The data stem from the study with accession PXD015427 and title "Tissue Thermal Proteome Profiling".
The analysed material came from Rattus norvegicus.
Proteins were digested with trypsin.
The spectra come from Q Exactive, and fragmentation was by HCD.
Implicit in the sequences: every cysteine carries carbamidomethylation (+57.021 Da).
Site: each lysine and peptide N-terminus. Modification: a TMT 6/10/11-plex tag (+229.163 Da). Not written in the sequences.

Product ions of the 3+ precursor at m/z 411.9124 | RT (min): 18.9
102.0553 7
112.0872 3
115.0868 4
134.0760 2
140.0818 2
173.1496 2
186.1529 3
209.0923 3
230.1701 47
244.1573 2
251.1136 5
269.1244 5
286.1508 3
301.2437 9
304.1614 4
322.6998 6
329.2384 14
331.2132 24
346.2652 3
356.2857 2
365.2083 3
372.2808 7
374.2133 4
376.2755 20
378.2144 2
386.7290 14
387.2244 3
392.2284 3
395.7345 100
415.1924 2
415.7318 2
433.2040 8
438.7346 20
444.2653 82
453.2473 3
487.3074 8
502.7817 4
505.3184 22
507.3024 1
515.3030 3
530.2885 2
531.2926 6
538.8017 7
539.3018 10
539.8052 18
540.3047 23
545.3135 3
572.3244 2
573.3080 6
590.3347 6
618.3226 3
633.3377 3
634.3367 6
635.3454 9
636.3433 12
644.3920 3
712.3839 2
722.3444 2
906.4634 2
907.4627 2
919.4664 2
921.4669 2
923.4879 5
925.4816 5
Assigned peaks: 376.2755 [y1+ +K], 505.3184 [y2+ +E], 374.2133 [y4++ +QN], 453.2473 [y6++ +SA], 329.2384 [b1+ +V], 487.3074 [b3+ +SA], 244.1573 [y2-H2O++], 365.2083 [y4-H2O++], 712.3839 [b5-NH3+], 301.2437 [a1+], 102.0553 [imm. E], 230.1701 [cleaved tag]
What it could be:
1. VSAQNEK [0.90]
Modifications: only the fixed ones
Calculated monoisotopic mass: 1232.7130 Da
Cleavages seen: 4 of 6
Protein: Titin (Ttn, A0A8I5ZUN3)
Location: 22446-22452